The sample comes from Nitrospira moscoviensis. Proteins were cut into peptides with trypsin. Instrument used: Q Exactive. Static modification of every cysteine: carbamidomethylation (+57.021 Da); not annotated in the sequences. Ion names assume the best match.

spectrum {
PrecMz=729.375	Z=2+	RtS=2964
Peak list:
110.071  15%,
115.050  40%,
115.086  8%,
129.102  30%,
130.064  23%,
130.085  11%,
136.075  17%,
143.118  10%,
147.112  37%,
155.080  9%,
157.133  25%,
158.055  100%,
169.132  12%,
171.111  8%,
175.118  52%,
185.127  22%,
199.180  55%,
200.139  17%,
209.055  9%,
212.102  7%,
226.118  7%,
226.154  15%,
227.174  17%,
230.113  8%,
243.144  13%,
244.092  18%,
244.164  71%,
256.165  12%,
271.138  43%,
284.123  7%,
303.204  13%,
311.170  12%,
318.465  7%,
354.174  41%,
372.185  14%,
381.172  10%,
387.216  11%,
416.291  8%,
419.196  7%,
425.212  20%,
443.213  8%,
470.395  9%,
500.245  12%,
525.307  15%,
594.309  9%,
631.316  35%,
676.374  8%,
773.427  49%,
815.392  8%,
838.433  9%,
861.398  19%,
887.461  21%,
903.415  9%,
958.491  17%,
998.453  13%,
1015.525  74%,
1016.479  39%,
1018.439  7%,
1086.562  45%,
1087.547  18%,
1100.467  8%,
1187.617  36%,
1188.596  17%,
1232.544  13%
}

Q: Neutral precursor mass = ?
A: First m/z − 1.00728, then × 2: 1456.735 Da.

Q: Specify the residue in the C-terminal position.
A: Arginine (R).

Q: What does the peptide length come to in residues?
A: It contains 13 residues.

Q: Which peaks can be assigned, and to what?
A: y1 +R 175.118, y3 +IK 416.291, y5 +ME 676.374, y6 +P 773.427, y6^2+ 387.216, y7 +N 887.461, y8 +A 958.491, y9 +G 1015.525, y10 +A 1086.562, y11 +T 1187.617, y11^2+ 594.309, b1 +(carb)-N 158.055, b2 +I 271.138, b3 +T 372.185, b5 +AG 500.245, b3-18 354.174, b4-18 425.212, a2 243.144, int(NP) 212.102, int(TAG) 230.113

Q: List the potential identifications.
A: (carb)-NITAGANPMEIKR
Certainty: very likely
Other possibilities: n/a

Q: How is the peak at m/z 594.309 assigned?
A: The ion y11^2+ gives the peak at m/z 594.309; it corresponds to the last 11 residues (TAGANPMEIKR), charge 2+.

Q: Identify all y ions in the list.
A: y1, y3, y5, y6, y7, y8, y9, y10 and y11.

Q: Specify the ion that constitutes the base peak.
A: The peak at m/z 158.055 comes from b1, that is, the first residue (N), charge 1+.